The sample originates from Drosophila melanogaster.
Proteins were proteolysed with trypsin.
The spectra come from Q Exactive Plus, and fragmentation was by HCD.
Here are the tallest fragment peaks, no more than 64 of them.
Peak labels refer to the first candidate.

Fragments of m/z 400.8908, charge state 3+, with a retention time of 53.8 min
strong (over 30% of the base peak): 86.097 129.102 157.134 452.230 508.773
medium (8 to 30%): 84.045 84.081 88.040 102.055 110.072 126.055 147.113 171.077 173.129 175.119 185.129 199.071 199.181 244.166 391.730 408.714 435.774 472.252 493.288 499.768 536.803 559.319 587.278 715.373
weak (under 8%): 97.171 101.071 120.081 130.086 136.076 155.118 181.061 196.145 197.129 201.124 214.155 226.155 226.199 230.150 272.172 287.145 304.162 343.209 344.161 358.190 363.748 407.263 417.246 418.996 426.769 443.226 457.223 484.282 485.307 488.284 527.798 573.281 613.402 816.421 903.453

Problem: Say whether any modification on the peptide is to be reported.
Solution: None to report.

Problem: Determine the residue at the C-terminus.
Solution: Arginine (R).

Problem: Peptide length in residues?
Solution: A total of 11 residues.

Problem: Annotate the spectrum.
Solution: 175.119: y1 | 272.172: y2 | 343.209: y3 | 472.252: y4 | 587.278: y5 | 715.373: y6 | 358.190: y6 2+ | 816.421: y7 | 408.714: y7 2+ | 903.453: y8 | 452.230: y8 2+ | 508.773: y9 2+ | 185.129: b2 | 443.226: y8-H2O 2+ | 499.768: y9-H2O 2+ | 157.134: a2 | 173.129: LS-CO internal | 201.124: LS internal | 230.150: TK internal | 84.045: immonium E-H2O | 84.081: immonium K-NH3 | 86.097: immonium L/I | 88.040: immonium D | 102.055: immonium E

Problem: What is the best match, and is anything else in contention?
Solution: AILSTKDEAPR
Confidence: secure
Other contenders: none

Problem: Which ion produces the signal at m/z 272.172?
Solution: The m/z 272.172 peak is y2, meaning the last 2 residues (PR), charge 1+.